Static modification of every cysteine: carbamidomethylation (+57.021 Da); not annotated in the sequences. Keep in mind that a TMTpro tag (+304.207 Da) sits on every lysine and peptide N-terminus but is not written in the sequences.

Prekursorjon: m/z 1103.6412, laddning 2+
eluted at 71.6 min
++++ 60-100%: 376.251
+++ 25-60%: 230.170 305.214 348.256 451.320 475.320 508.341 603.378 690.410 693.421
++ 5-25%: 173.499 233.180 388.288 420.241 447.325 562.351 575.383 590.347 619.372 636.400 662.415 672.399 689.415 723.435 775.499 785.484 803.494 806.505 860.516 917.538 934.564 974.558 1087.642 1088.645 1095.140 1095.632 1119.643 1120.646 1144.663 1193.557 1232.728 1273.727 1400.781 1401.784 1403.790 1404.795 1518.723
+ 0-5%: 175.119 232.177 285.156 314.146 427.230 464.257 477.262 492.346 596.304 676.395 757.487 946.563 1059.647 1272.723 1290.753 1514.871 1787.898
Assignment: AVQSIGNLGQQLGQGK [99%]
Theoretical neutral mass: 2205.2727 Da; Mass error: -2.2 ppm; Matched intensity: 79%; Cleavages seen: 15 of 15; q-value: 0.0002; Organism: Rattus norvegicus; Measured neutral mass: 2205.268 Da; Order taken from the database: none
Peak labels: IGN internal 285.156, tag ion 305.214, GQQ internal 314.146, a1 348.256, b1 376.251, LGQQ internal 427.230, a2 447.325, y1 451.320, b2 475.320, y2 508.341, a3 575.383, b3 603.378, y3-NH3 619.372, y3 636.400, a4 662.415, b4-H2O 672.399, y4-NH3 676.395, b4 690.410, y4 693.421, a5 775.499, b5-H2O 785.484, b5 803.494, y5 806.505, b6 860.516, y6-NH3 917.538, y6 934.564, a7 946.563, b7 974.558, a8 1059.647, b8 1087.642, b8 iso1 1088.645, p-NH3++ 1095.140, p-NH3++ iso1 1095.632, y8 1119.643, y8 iso1 1120.646, b9 1144.663, y9 1232.728, b10 1272.723, b10 iso1 1273.727, b11 1400.781, y11 1403.790
Probably mixed in: DGLVPLDEVSGCGTLQSR (2+), giving y1 175.119, b2 477.262, b3 590.347, b4 689.415, y11 1193.557, y14 1518.723, y17 1787.898

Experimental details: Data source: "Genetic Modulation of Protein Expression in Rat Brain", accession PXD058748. Sample source (organism): Rattus norvegicus. Conditions of this sample: material: whole brain. The proteins had been digested by trypsin. Spectra were recorded on Orbitrap Fusion using HCD fragmentation.